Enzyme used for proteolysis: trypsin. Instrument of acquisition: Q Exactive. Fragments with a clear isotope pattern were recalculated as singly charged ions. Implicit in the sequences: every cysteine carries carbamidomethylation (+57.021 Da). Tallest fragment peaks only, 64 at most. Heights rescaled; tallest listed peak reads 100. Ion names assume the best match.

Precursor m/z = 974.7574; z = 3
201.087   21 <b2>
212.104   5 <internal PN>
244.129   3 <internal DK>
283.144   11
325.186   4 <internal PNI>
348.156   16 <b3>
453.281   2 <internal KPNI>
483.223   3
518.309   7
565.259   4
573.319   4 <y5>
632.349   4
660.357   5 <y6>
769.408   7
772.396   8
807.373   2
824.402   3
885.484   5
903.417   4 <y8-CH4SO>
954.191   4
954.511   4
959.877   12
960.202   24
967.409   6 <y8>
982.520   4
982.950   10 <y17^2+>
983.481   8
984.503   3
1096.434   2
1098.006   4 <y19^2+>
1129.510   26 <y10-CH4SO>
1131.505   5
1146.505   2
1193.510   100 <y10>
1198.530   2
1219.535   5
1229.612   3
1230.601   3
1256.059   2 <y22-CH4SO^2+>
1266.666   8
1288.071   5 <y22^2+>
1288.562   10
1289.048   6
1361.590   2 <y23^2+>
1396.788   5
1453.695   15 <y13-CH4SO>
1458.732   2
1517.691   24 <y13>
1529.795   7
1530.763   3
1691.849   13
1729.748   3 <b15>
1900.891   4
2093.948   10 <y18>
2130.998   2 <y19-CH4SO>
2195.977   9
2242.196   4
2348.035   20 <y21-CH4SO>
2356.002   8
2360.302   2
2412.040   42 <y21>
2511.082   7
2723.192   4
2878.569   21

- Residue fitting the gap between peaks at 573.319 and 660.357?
  Spacing 87.038 -> serine (S), residue mass 87.032.

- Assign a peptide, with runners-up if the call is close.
  AEFYGCTEGFDKPNIPECM[Oxidation]SPMGLR
Reliability: 99%
Other possibilities: n/a